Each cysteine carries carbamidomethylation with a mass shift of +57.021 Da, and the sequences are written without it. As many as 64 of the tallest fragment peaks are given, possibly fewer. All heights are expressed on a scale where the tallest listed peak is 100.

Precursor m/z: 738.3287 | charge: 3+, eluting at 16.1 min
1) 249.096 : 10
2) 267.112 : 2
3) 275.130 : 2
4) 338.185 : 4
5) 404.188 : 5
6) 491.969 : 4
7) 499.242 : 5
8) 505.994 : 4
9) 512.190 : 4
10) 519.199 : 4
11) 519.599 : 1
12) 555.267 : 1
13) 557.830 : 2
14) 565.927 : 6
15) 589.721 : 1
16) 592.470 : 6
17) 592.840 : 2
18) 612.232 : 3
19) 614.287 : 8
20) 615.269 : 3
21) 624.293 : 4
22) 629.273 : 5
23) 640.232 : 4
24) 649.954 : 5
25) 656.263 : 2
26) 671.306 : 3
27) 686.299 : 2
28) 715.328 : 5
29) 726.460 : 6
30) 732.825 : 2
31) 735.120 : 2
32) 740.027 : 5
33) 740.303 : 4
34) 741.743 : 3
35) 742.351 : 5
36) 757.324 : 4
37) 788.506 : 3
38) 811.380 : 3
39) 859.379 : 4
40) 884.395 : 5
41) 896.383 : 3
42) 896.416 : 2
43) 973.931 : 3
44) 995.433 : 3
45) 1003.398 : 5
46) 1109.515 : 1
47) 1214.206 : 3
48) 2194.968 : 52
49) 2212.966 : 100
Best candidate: EHHDHGAPSHITHSGDAHDR
Probability correct: 90%
Mods: none
Precursor mass error: +4.5 ppm
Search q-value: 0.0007
Source protein: Host cell attachment protein (CCNA_02604, A0A0H3CAZ2)
Protein positions: 41-60
Marked peaks: b2-H2O (249.096); b2 (267.112); b4 (519.199); y11-H2O 2+ (614.287); b5 (656.263); y13 2+ (715.328); y7-NH3 (740.303); y14-NH3 2+ (742.351); y7 (757.324); y17-H2O 2+ (896.383); y18 2+ (973.931); y9 (995.433); prec (2212.966)

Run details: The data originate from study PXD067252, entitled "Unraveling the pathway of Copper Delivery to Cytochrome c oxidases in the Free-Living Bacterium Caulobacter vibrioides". Origin (species): Caulobacter vibrioides NA1000. Conditions of this sample: strain: NA1000; material: whole cells. The enzyme used for digestion was trypsin. Tandem mass spectra were obtained on timsTOF Pro.